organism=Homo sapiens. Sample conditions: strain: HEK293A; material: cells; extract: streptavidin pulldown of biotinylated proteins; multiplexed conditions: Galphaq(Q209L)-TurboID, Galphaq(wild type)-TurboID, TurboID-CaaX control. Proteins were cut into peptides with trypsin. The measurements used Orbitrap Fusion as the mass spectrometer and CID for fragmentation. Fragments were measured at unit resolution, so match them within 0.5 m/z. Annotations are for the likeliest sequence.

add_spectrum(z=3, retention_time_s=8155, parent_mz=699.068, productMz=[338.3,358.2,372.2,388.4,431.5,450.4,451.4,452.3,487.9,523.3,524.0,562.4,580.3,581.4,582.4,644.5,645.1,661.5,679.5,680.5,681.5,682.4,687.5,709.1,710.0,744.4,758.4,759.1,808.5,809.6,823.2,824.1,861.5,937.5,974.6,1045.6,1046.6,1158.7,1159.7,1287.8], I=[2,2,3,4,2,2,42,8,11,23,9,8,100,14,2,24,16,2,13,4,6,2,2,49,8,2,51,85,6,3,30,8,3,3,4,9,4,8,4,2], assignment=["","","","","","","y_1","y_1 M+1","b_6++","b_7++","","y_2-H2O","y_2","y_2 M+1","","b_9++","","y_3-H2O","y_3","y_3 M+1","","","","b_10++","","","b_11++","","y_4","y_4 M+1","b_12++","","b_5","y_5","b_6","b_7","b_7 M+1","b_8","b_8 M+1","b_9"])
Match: (tmtpro)-AQEVELALEEVEK(tmtpro)
Match confidence: very high, 99%
Close rivals: none
Modifications: a TMTpro tag on the N-terminus and a TMTpro tag on K13
Elemental formula: C80[13C]14H157N17[15N]4O31
Monoisotopic mass: 2094.1705 Da
Matched intensity: 73%
Backbone bonds with an ion: 8 of 12
Organism: Homo sapiens
Measured neutral mass: 2094.182 Da
Residues the ladder does not order: A1-E5